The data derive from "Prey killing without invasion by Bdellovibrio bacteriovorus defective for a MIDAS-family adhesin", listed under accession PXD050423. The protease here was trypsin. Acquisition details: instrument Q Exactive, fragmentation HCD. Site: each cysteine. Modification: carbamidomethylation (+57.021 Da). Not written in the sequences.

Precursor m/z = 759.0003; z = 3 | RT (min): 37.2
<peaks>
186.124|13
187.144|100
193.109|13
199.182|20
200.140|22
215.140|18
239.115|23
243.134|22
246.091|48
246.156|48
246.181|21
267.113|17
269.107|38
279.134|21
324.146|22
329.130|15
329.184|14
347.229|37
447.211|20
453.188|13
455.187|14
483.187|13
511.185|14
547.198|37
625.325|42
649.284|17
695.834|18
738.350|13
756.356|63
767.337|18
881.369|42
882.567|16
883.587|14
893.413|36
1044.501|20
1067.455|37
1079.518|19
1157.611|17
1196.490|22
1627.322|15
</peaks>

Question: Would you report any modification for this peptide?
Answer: No reportable modification.

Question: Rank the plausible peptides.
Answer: LGNTHEDNWEWHMYDTVK [firm]

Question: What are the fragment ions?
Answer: y2 at 246.18 | y3 at 347.23 | y5 at 625.33 | y6 at 756.36 | y7 at 893.41 | y7^2 at 447.21 | y8 at 1079.52 | b7 at 767.34 | b8 at 881.37 | b9 at 1067.46 | b10 at 1196.49 | y6-18 at 738.35 | internal EWH at 453.19 | internal WHM at 455.19 | internal THED at 483.19 | internal MYDT at 511.19 | internal HMYD at 547.20